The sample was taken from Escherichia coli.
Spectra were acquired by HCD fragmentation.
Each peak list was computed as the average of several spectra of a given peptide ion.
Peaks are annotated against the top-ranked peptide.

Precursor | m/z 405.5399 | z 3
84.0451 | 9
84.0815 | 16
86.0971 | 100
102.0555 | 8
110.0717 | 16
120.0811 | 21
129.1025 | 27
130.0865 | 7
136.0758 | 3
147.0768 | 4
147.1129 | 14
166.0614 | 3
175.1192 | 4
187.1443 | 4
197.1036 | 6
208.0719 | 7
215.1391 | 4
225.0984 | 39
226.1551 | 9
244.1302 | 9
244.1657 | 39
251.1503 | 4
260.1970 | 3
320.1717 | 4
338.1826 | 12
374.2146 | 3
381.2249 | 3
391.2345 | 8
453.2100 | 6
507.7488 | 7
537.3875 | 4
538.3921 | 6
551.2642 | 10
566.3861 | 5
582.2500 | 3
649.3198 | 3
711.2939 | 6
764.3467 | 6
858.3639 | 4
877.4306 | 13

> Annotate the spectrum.
y1 at 147.1129; y2 at 244.1657; y3 at 391.2345; y5 at 649.3198; y6 at 764.3467; y7 at 877.4306; y8++ at 507.7488; y9++ at 551.2642; b3 at 338.1826; y1-H2O at 129.1025; y1-NH3 at 130.0865; y2-H2O at 226.1551; b3-H2O at 320.1717; int. SH-CO at 197.1036; int. SH at 225.0984; int. HL at 251.1503; int. SHLD at 453.2100; Imm-E-H2O at 84.0451; Imm-K-NH3 at 84.0815; Imm-L/I at 86.0971; Imm-E at 102.0555; Imm-H at 110.0717; Imm-F at 120.0811

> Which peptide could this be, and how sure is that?
1) ISHLDEEFPK [99%]

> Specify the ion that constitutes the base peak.
The signal at m/z 86.0971 corresponds to Imm-L/I, namely the immonium ion of leucine or isoleucine.

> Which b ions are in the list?
b3.